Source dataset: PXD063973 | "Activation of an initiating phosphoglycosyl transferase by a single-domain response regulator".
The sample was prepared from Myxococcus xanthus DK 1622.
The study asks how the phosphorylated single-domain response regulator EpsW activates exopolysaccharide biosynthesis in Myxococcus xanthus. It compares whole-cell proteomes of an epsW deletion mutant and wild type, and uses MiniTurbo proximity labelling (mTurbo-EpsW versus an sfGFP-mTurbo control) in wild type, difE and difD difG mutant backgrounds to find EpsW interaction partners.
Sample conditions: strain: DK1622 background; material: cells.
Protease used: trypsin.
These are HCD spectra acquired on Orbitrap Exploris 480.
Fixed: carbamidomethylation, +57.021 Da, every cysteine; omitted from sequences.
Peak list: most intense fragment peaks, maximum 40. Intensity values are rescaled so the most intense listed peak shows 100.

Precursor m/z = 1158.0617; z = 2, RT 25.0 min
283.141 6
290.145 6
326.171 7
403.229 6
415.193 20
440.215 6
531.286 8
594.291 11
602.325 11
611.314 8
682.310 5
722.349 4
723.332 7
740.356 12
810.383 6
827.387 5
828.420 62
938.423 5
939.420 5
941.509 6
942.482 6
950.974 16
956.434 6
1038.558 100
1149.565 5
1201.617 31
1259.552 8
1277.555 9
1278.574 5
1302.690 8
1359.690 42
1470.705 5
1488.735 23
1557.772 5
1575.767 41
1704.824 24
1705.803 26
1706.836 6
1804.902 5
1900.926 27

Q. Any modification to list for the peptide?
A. No, none.

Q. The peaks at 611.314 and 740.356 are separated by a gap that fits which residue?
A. Observed difference: 129.042. Matching residue: glutamate (E). Residue mass: 129.043.

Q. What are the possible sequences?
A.
1. ATQNPVESEGTYPLPEAQLDR (99%)

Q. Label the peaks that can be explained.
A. 290.145 y2, 403.229 y3, 531.286 y4, 602.325 y5, 828.420 y7, 941.509 y8, 1038.558 y9, 1201.617 y10, 1359.690 y12, 1488.735 y13, 1575.767 y14, 1704.824 y15, 1900.926 y17, 950.974 y17++, 415.193 b4, 611.314 b6, 740.356 b7, 827.387 b8, 956.434 b9, 1277.555 b12, 1470.705 y13-H2O, 283.141 b3-H2O, 594.291 b6-NH3, 722.349 b7-H2O, 723.332 b7-NH3, 938.423 b9-H2O, 1259.552 b12-H2O, 326.171 PVE internal, 440.215 NPVE internal, 939.420 b9-H2O iso1

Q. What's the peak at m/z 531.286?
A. Ion: y4. m/z: 531.286. Corresponds to the last 4 residues (QLDR), charge 1+.

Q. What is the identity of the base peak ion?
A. m/z 1038.558 is labelled y9, which refers to the last 9 residues (PLPEAQLDR), charge 1+.

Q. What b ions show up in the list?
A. b4, b6, b7, b8, b9 and b12.